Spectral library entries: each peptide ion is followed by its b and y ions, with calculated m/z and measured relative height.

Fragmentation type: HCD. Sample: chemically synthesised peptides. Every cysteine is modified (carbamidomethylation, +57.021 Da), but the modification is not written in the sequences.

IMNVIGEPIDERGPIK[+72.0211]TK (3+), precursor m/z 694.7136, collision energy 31
- 147.11 <13> = y1
- 245.13 <52> = b2
- 248.16 <26> = y2
- 358.22 <1> = y6++
- 359.17 <77> = b3
- 436.27 <2> = y7++
- 448.28 <17> = y3
- 458.24 <31> = b4
- 500.79 <19> = y8++
- 558.31 <1> = y9++
- 561.36 <1> = y4
- 571.33 <5> = b5
- 628.35 <2> = b6
- 658.41 <2> = y5
- 663.37 <99> = y11++
- 684.35 <1> = b12++
- 715.43 <5> = y6
- 727.90 <12> = y12++
- 756.41 <100> = y13++
- 812.95 <94> = y14++
- 817.93 <3> = b15++
- 862.48 <17> = y15++
- 871.54 <5> = y7
- 919.50 <38> = y16++
- 967.53 <1> = b9
- 985.02 <10> = y17++
- 1000.58 <14> = y8
- 1082.56 <2> = b10
- 1115.61 <8> = y9
- 1228.69 <3> = y10
- 1325.74 <19> = y11
- 1454.78 <1> = y12
- 1511.81 <11> = y13
- 1521.77 <1> = b14
- 1624.89 <3> = y14

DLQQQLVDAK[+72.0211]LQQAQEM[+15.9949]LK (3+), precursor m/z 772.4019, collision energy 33
- 147.11 <88> = y1
- 229.12 <82> = b2
- 260.20 <45> = y2
- 357.18 <78> = b3
- 407.23 <47> = y3
- 485.24 <47> = b4
- 536.27 <48> = y4
- 613.29 <41> = b5
- 664.33 <51> = y5
- 726.38 <67> = b6
- 735.37 <99> = y6
- 825.45 <46> = b7
- 863.43 <100> = y7
- 940.47 <19> = b8
- 991.49 <84> = y8
- 1011.51 <42> = b9
- 1104.57 <100> = y9
- 1211.63 <18> = b10
- 1304.69 <18> = y10

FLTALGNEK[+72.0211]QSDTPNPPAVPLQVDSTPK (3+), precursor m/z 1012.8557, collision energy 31
- 147.11 <16> = y1
- 173.11 <1> = y3++
- 244.17 <10> = y2
- 261.16 <6> = b2
- 274.14 <1> = y5++
- 345.21 <2> = y3
- 362.21 <7> = b3
- 433.24 <9> = b4
- 492.77 <4> = y9++
- 546.33 <12> = b5
- 547.27 <4> = y5
- 646.34 <2> = y6
- 674.88 <100> = y13++
- 731.90 <2> = y14++
- 739.36 <3> = b13++
- 774.40 <10> = y7
- 780.43 <8> = y15++
- 844.91 <1> = b15++
- 846.44 <4> = b8
- 887.48 <1> = y8
- 893.44 <11> = b16++
- 941.96 <2> = b17++
- 984.54 <48> = y9
- 996.01 <2> = y19++
- 1046.55 <8> = b9
- 1083.60 <6> = y10
- 1154.64 <5> = y11
- 1245.65 <1> = b23++
- 1251.69 <22> = y12
- 1261.64 <2> = b11
- 1348.75 <24> = y13
- 1376.67 <1> = b12
- 1397.20 <1> = b26++
- 1477.72 <7> = b13
- 1559.84 <3> = y15
- 1660.89 <4> = y16
- 1688.81 <3> = b15

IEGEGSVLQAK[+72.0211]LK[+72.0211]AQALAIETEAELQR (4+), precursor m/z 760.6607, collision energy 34
- 175.12 <100> = y1
- 243.13 <26> = b2
- 300.16 <39> = b3
- 416.26 <45> = y3
- 545.30 <40> = y4
- 616.34 <45> = y5
- 745.38 <36> = y6
- 846.43 <56> = y7
- 975.47 <47> = y8
- 1088.56 <23> = y9
- 1159.60 <27> = y10
- 1297.70 <20> = b12

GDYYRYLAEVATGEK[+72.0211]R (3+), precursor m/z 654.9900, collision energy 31
- 173.06 <5> = b2
- 175.12 <28> = y1
- 328.15 <1> = b5++
- 367.20 <3> = y6++
- 375.24 <16> = y2
- 499.18 <1> = b4
- 504.28 <11> = y3
- 561.30 <36> = y4
- 662.35 <50> = y5
- 730.35 <2> = b13++
- 733.38 <100> = y6
- 814.43 <6> = y13++
- 832.45 <35> = y7
- 961.49 <25> = y8
- 1032.53 <33> = y9
- 1145.62 <3> = y10

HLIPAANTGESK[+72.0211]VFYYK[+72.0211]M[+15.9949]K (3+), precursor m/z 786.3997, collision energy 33
- 147.11 <50> = y1
- 251.15 <57> = b2
- 294.15 <44> = y2
- 364.23 <77> = b3
- 494.26 <45> = y3
- 532.32 <22> = b5
- 603.36 <30> = b6
- 657.33 <55> = y4
- 717.40 <31> = b7
- 820.39 <54> = y5
- 967.46 <100> = y6
- 1004.52 <62> = b10
- 1066.53 <62> = y7
- 1091.55 <50> = b11
- 1266.64 <13> = y8
- 1291.66 <32> = b12

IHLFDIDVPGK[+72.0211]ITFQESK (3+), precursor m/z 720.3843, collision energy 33
- 147.11 <40> = y1
- 234.14 <27> = y2
- 251.15 <59> = b2
- 363.19 <9> = y3
- 364.23 <44> = b3
- 370.18 <5> = y6++
- 491.25 <16> = y4
- 511.30 <8> = b4
- 603.82 <88> = y10++
- 626.33 <43> = b5
- 638.31 <33> = y5
- 739.36 <77> = y6
- 739.41 <16> = b6
- 852.45 <51> = y7
- 854.44 <100> = b7
- 953.51 <67> = b8
- 1052.56 <12> = y8
- 1109.58 <38> = y9
- 1206.64 <56> = y10